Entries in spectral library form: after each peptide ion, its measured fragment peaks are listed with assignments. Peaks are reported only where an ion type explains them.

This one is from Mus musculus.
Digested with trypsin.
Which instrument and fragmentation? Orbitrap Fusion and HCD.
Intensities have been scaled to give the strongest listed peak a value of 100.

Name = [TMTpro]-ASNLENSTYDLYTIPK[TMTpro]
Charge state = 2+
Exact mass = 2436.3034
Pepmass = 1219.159
         m/e     Relative        label
--------------------------------------
     305.216           15    whole tag
     376.253            7           b1
     451.321           16           y1
     548.375          100           y2
     577.329           14           b3
     661.460            9           y3
     690.414           11           b4
     762.510            6           y4
     819.459           12           b5
     933.499            7           b6
    1020.528            6           b7
    1103.570            5       b8-H2O
    1399.670            8          b10
Probability: 0.99

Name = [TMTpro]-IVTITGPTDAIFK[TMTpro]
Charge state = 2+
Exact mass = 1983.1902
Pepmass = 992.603
         m/e     Relative        label
--------------------------------------
     305.215           52    whole tag
     390.305           43           a1
     418.300          100           b1
     451.322          100           y1
     517.369           60           b2
     598.389           47           y2
     618.419           35           b3
     703.507           18           a4
     711.476           24           y3
     713.489           25       b4-H2O
     731.502           23           b4
     782.514           34           y4
     889.580           19           b6
    1095.641           20           y7
    1152.658           23           y8
    1253.703           19           y9
    1254.707           23      y9 iso1
Probability: 0.99